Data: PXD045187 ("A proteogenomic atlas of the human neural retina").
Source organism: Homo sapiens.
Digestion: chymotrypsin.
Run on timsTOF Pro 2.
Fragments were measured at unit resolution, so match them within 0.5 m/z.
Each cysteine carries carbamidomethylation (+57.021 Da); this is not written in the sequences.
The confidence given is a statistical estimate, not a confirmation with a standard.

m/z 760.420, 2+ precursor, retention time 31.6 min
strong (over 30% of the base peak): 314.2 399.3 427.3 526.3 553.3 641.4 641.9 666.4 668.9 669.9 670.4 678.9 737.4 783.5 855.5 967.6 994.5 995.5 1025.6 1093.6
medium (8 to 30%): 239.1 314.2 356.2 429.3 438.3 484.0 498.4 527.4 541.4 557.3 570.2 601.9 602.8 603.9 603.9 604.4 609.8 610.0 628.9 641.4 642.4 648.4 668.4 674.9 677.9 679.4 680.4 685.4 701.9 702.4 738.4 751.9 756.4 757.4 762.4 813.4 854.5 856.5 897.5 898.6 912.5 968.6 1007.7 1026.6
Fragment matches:
ion	m/z
y2	239.1
y4	438.3
y5	553.3
y6	666.4
y7	737.4
y9	994.5
y10	1093.6
y11^2	603.9
y12^2	668.4
b3	314.2
b4	427.3
b5	526.3
b7	783.5
b8	854.5
b9	967.6
b12^2	641.4
a4	399.3
a5	498.4
b5 M+1	527.4
y7 M+1	738.4
b9 M+1	968.6
Plausible peptides: {"ALELVKEAIDKAGY": 0.99}
Intensity explained: 46%; Backbone bonds with an ion: 9 of 13; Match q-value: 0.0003; Protein match: Gamma-enolase (ENO2, P09104); Protein's organism: Homo sapiens; Neutral mass: 1518.825 Da; Cleavage: one end was not made by the enzyme